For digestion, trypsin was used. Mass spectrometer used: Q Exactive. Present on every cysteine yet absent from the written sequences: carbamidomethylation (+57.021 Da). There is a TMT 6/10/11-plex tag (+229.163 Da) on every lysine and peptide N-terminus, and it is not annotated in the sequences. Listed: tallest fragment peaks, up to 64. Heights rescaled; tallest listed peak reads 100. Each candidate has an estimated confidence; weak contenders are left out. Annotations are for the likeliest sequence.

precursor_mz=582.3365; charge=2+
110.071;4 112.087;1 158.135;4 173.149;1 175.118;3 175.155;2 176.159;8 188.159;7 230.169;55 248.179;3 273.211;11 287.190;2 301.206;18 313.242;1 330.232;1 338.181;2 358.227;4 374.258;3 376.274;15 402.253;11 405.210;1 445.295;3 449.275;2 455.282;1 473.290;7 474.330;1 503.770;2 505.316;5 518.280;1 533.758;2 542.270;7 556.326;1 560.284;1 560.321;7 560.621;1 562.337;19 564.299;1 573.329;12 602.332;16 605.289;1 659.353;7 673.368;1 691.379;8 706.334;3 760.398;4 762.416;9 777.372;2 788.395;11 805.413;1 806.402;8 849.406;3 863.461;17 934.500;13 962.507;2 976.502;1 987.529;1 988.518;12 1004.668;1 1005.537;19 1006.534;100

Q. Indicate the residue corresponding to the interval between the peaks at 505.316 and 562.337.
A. A gap of 57.021 fits glycine (G), residue mass 57.021.

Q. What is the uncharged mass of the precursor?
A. A neutral mass of 1162.658 Da follows from (m/z − 1.00728) × 2.

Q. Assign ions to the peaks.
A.
m/z 376.274: y1 +K
m/z 505.316: y2 +E
m/z 562.337: y3 +G
m/z 691.379: y4 +E
m/z 762.416: y5 +A
m/z 863.461: y6 +T
m/z 301.206: b1 +A
m/z 402.253: b2 +T
m/z 473.290: b3 +A
m/z 602.332: b4 +E
m/z 659.353: b5 +G
m/z 788.395: b6 +E
m/z 673.368: y4-H2O
m/z 455.282: b3-H2O
m/z 273.211: a1
m/z 374.258: a2
m/z 445.295: a3
m/z 760.398: a6
m/z 573.329: precursor-H2O²⁺
m/z 230.169: tag ion

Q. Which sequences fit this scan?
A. ATAEGEK, confident

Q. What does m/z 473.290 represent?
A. The identity of the m/z 473.290 peak is b3: the first 3 residues (ATA), charge 1+.

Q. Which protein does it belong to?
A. Obscurin (obscurin, I2G9D9), residues 576 to 582.